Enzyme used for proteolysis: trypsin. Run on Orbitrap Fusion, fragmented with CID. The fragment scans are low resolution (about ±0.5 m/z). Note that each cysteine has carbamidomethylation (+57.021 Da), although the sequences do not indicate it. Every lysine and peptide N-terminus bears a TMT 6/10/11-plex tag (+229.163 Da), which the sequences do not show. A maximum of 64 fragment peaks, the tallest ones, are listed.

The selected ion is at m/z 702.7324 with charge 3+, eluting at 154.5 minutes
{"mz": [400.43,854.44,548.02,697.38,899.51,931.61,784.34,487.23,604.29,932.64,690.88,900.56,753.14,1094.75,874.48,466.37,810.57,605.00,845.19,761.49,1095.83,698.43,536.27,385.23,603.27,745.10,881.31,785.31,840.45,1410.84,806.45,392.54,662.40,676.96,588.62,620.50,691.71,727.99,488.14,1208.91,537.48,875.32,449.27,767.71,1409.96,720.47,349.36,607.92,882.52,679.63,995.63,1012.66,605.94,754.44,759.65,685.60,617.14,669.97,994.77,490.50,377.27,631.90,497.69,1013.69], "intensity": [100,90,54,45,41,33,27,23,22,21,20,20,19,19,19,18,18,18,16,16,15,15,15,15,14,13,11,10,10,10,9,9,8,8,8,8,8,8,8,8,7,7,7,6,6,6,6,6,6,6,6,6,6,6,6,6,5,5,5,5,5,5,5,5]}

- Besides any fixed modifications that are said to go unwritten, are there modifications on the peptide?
  No, there is none to report.

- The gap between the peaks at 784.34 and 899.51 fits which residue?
  That is a gap of 115.17, so it matches aspartate (D) (residue mass 115.03).

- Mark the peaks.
  400.43 → y4
487.23 → y5 +S
697.38 → y7 +PL
784.34 → y8 +S
899.51 → y9 +D
1012.66 → y10 +L
588.62 → y11^2 +Y
617.14 → y12^2 +G
377.27 → b1 +F
490.50 → b2 +I
603.27 → b3 +I
761.49 → b5 +GT
874.48 → b6 +I
931.61 → b7 +G
466.37 → b7^2
1094.75 → b8 +Y
548.02 → b8^2
604.29 → b9^2 +L
1409.96 → b11 +DS
810.57 → b13^2 +PL
854.44 → b14^2 +S
607.92 → y12-H2O^2
745.10 → b12-H2O^2
845.19 → b14-H2O^2
488.14 → y5 iso1
698.43 → y7 iso1
785.31 → y8 iso1
875.32 → b6 iso1
900.56 → y9 iso1
932.64 → b7 iso1
1095.83 → b8 iso1

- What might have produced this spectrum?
  FIIGTIGYLDSPLSPGAR, 99%

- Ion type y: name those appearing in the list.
  y4, y5, y7, y8, y9, y10, y11 and y12.

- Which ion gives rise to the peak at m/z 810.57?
  Peak m/z 810.57 -> b13^2: the first 13 residues (FIIGTIGYLDSPL), charge 2+.

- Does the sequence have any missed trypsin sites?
  There are none.